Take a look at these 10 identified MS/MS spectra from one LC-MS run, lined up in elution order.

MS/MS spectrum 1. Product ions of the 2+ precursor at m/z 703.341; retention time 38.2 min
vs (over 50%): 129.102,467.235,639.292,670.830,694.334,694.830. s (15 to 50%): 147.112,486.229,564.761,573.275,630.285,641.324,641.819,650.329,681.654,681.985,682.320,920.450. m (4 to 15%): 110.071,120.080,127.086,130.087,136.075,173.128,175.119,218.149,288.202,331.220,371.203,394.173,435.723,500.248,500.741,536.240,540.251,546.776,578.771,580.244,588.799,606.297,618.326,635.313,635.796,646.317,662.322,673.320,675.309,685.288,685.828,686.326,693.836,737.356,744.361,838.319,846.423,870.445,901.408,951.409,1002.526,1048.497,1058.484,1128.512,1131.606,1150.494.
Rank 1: VRDDLRDEMEK
Assignment confidence: 0.98
Other candidates: -
Matched intensity: 30%
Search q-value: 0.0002
Measured neutral mass: 1404.667 Da
Residues whose order the peaks leave open: V1-R2, L5-D7, M9-E10
Peaks accounted for:
y1-H2O+ 129.102
y1-NH3+ 130.087
y1+ 147.112
b3+ 371.203
b7++ 435.723
b4+ 486.229
b8++ 500.248
y4+ 536.240
b10++ 630.285
p-H2O++ 694.334
p-NH3++ 694.830
b7+ 870.445
y7+ 920.450
y9+ 1150.494

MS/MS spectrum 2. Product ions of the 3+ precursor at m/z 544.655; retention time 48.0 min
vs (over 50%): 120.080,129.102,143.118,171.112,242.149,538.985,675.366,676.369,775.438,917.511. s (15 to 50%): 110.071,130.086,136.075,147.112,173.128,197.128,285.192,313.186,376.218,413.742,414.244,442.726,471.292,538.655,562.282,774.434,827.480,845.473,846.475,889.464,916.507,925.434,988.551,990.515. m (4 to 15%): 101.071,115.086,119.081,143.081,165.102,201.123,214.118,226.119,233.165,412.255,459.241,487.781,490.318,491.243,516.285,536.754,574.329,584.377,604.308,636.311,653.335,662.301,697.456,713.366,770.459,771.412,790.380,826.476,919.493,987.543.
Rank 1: QAARPEPGKLLPQVK
Assignment confidence: 0.90
Other candidates: -
Matched intensity: 19%
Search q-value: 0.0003
Measured neutral mass: 1630.943 Da
Residues whose order the peaks leave open: Q1-E6, P7-K9, P12-V14
Peaks accounted for:
a1+ 101.071
y1-H2O+ 129.102
y1-NH3+ 130.086
y1+ 147.112
y4+ 471.292
y9++ 490.318
b10-NH3++ 516.285
p-H2O+++ 538.655
p-NH3+++ 538.985
y5+ 584.377
b6-NH3+ 636.311
b6+ 653.335
y6+ 697.456
b8-NH3+ 790.380
Probably mixed in: VAAAVLADGTAK, charge 2, m/z 543.81; its peaks: b2+ 171.112, b3+ 242.149, b4+ 313.186, y4+ 376.218, b5+ 412.255, y5+ 491.243, y6+ 562.282, y7+ 675.366, y8+ 774.434, y9+ 845.473, y10+ 916.507, y11+ 987.543

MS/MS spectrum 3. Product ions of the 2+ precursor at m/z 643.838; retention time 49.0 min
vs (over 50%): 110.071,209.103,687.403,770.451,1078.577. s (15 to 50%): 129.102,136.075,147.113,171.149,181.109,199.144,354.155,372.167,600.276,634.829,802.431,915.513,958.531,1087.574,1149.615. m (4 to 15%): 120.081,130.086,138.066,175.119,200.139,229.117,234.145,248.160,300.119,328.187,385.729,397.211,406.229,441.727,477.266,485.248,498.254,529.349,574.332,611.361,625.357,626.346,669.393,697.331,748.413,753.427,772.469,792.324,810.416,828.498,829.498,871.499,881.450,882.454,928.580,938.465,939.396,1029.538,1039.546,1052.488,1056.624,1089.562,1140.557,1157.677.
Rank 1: HAYIDPIAGTTK
Assignment confidence: 0.99
Other candidates: -
Matched intensity: 62%
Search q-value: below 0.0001
Measured neutral mass: 1285.661 Da
Residues whose order the peaks leave open: none
Peaks accounted for:
immonium H 110.071
y1-H2O+ 129.102
y1-NH3+ 130.086
immonium Y 136.075
y1+ 147.113
a2+ 181.109
b2+ 209.103
internal ID 229.117
y2+ 248.160
b3-H2O+ 354.155
b3+ 372.167
y4+ 406.229
y5+ 477.266
b4+ 485.248
b5+ 600.276
p-H2O++ 634.829
y7-H2O+ 669.393
y7+ 687.403
b6+ 697.331
y8+ 802.431
b7+ 810.416
b8+ 881.450
y9+ 915.513
b9+ 938.465
y10+ 1078.577
b11+ 1140.557
y11+ 1149.615
Probably mixed in: VVESTPVATAGVR, charge 2, m/z 643.35; its peaks: y1+ 175.119, b2+ 199.144, b3+ 328.187, y6+ 574.332, y8+ 770.451, y9+ 871.499, y10+ 958.531, y11+ 1087.574

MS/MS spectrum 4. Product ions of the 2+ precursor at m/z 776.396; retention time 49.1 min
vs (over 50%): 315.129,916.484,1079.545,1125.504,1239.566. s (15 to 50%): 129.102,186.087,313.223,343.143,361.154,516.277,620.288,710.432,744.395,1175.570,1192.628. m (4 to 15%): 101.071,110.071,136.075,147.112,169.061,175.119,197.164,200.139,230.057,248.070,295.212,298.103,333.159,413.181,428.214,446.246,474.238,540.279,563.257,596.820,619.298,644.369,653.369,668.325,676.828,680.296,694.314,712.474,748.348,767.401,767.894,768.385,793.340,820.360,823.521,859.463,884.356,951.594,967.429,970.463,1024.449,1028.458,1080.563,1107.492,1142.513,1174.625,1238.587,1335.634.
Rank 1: KALPGDYIATM[+15.9949]EAR
Assignment confidence: 0.90
Other candidates: -
Matched intensity: 24%
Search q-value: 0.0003
Protein: Alpha-galactosidase NEW3 domain-containing protein (DWX27_05230, A0A3E4L158)
Position in protein: 324-337
Protein's organism: Bacteroides intestinalis
Measured neutral mass: 1550.777 Da
Residues whose order the peaks leave open: K1-A2, G5-D6, Y7-I8, A9-A13
Peaks accounted for:
immonium Y 136.075
y1+ 175.119
b2+ 200.139
b3-H2O+ 295.212
b3+ 313.223
y11++ 620.288
y12++ 676.828
y6+ 694.314
p-CH4SO++ 744.395
y8+ 970.463
y10+ 1142.513
y11-CH4SO+ 1175.570
y11+ 1239.566
y12-NH3+ 1335.634

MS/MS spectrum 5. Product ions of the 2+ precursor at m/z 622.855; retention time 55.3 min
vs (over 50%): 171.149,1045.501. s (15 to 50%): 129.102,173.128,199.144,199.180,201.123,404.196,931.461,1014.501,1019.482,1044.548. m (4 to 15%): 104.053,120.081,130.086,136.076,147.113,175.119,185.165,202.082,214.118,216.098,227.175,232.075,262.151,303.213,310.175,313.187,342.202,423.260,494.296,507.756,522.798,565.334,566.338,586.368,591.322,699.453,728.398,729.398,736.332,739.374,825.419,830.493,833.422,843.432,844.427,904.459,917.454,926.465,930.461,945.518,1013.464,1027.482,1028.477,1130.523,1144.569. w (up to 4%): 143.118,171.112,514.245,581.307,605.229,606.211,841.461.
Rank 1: TVVDMISRPVK
Assignment confidence: 0.90
Other candidates: -
Matched intensity: 17%
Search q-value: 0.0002
Measured neutral mass: 1243.695 Da
Residues whose order the peaks leave open: T1-V2, S7-V10
Peaks accounted for:
immonium M 104.053
y1-H2O+ 129.102
y1-NH3+ 130.086
y1+ 147.113
a2+ 173.128
b2+ 201.123
y9++ 522.798
y5+ 586.368
y6+ 699.453
y7+ 830.493
y8+ 945.518
Probably mixed in: VVNSDYAAIYK, charge 2, m/z 621.82; its peaks: b2+ 199.144, y2+ 310.175, b3+ 313.187, y3+ 423.260, y4+ 494.296, y5+ 565.334, y6+ 728.398, y7+ 843.432, y8+ 930.461

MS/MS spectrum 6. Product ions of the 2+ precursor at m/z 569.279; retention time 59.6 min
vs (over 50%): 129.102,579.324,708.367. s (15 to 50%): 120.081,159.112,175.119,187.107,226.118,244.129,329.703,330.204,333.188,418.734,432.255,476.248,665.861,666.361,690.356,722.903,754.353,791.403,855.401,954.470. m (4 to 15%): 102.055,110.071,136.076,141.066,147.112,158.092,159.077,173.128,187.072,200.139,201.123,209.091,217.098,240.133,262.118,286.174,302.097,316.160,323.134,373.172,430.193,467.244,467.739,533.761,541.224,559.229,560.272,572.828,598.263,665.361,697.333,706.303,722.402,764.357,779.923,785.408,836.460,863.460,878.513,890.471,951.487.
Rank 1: ISGDGEIQYR
Assignment confidence: 0.99
Other candidates: -
Matched intensity: 27%
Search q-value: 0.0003
Protein: Outer membrane beta-barrel protein (FSA05_15560, A0A5C6KD37)
Position in protein: 167-176
Protein's organism: Parabacteroides distasonis
Measured neutral mass: 1136.543 Da
Residues whose order the peaks leave open: I1-S2, G3-D4, I7-Y9
Peaks accounted for:
immonium E 102.055
immonium Y 136.076
y1-NH3+ 158.092
a2+ 173.128
y1+ 175.119
b2+ 201.123
b3-H2O+ 240.133
internal DGE 302.097
b4+ 373.172
b5+ 430.193
b6-H2O+ 541.224
p-H2O++ 560.272
y4+ 579.324
y5-H2O+ 690.356
y5+ 708.367

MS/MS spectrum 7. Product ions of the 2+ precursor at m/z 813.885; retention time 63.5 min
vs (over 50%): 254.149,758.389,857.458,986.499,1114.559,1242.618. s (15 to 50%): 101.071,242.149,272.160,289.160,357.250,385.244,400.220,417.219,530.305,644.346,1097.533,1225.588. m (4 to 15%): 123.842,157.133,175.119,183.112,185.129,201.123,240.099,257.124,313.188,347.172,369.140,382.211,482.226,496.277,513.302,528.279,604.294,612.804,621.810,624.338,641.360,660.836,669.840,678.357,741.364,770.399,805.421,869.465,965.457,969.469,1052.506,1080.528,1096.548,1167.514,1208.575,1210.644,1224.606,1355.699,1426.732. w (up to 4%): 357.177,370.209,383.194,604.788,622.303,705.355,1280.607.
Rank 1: FAQIDSPESGIM[+15.9949]TSK
Assignment confidence: 0.90
Other candidates: -
Matched intensity: 6%
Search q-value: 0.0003
Measured neutral mass: 1625.755 Da
Residues whose order the peaks leave open: F1-Q3, P7-I11, M12-K15
Peaks accounted for:
immonium Q 101.071
b3+ 347.172
y4+ 482.226
b7-H2O+ 741.364
y9+ 965.457
y10+ 1052.506
y11+ 1167.514
y12+ 1280.607
Probably mixed in: ISALQQEVNNLQNR, charge 2, m/z 813.93; its peaks: y1+ 175.119, b2+ 201.123, b3+ 272.160, y2+ 289.160, b4+ 385.244, y3+ 417.219, b5+ 513.302, y4+ 530.305, b6+ 641.360, y5+ 644.346, y6+ 758.389, b7+ 770.399, y7+ 857.458, y8+ 986.499, y9+ 1114.559, b11+ 1210.644, y10+ 1242.618, y11+ 1355.699, y12+ 1426.732

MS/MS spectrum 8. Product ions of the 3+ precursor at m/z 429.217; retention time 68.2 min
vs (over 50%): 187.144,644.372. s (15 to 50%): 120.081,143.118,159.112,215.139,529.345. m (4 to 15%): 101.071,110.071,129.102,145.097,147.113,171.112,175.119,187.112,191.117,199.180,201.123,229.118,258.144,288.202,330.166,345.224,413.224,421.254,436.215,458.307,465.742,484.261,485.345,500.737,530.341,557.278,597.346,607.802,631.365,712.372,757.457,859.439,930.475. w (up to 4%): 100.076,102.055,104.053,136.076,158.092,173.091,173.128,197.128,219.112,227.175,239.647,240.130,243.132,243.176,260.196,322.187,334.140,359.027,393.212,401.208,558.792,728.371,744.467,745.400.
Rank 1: ATLEMFDRFR
Assignment confidence: 0.90
Other candidates: -
Matched intensity: 15%
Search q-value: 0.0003
Measured neutral mass: 1284.629 Da
Residues whose order the peaks leave open: M5-D7
Peaks accounted for:
immonium E 102.055
immonium M 104.053
immonium F 120.081
a2+ 145.097
y1-NH3+ 158.092
b2+ 173.091
y1+ 175.119
y3++ 239.647
y2+ 322.187
y6++ 436.215
y7++ 500.737
y8++ 557.278
y9++ 607.802
Probably mixed in: TLDALGLR, charge 2, m/z 429.76; its peaks: b2+ 215.139, y2+ 288.202, b3+ 330.166, y3+ 345.224, y4+ 458.307, y5+ 529.345, y6+ 644.372, y7+ 757.457

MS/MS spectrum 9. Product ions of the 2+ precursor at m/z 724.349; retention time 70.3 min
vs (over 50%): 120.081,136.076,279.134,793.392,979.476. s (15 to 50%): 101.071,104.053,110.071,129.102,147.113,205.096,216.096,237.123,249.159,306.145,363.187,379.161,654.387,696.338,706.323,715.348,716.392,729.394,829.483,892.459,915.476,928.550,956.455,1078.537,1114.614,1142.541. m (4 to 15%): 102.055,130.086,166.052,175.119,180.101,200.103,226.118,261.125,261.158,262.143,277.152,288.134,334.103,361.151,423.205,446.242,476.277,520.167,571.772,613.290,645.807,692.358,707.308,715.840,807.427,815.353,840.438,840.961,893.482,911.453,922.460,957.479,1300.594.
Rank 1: FGTYGDAM[+15.9949]LITDK
Assignment confidence: 0.90
Other candidates: -
Matched intensity: 44%
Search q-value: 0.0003
Protein: S-adenosylmethionine:tRNA ribosyltransferase-isomerase (queA, A0A139LJ41)
Position in protein: 340-352
Protein's organism: Bacteroides intestinalis
Measured neutral mass: 1446.683 Da
Residues whose order the peaks leave open: A7-L9
Peaks accounted for:
immonium M 104.053
immonium F 120.081
y1-H2O+ 129.102
y1-NH3+ 130.086
immonium Y 136.076
y1+ 147.113
b2+ 205.096
y2+ 262.143
b3-H2O+ 288.134
b3+ 306.145
y3+ 363.187
internal GTYG 379.161
y4+ 476.277
y10++ 571.772
y11-H2O++ 613.290
y7+ 807.427
y9-CH4SO+ 915.476
y8+ 922.460
y9+ 979.476
y10-CH4SO+ 1078.537
y10+ 1142.541
y12+ 1300.594

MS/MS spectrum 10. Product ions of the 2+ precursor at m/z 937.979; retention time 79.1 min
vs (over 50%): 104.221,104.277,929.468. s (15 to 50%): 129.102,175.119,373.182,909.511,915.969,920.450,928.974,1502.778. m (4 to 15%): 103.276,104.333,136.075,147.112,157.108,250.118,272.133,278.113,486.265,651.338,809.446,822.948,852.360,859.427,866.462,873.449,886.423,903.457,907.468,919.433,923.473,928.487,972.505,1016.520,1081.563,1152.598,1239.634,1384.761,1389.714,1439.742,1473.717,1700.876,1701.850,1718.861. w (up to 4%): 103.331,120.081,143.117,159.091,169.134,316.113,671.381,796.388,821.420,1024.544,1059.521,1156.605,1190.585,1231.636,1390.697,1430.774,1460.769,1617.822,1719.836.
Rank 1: RTDISATNLPSWMLNR
Assignment confidence: 0.98
Other candidates: -
Matched intensity: 46%
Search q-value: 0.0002
Measured neutral mass: 1873.943 Da
Residues whose order the peaks leave open: S5-A6, T7-N8, P10-S11, W12-M13, L14-N15
Peaks accounted for:
y1-H2O+ 157.108
immonium W 159.091
y1+ 175.119
y2-NH3+ 272.133
b3+ 373.182
b4+ 486.265
b8+ 859.427
y7-NH3+ 886.423
y7+ 903.457
p-H2O++ 928.974
p-NH3++ 929.468
b9+ 972.505
y8+ 1016.520
b11+ 1156.605
y10+ 1231.636
y12+ 1389.714
b13+ 1473.717
y13+ 1502.778
y14+ 1617.822
b15+ 1700.876
y15-NH3+ 1701.850
y15+ 1718.861

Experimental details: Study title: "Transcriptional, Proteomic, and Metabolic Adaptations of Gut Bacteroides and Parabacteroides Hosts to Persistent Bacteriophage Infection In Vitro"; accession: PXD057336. The protein sample was treated with trypsin for digestion. Instrument used: Orbitrap Exploris 480. Fragmentation used: HCD.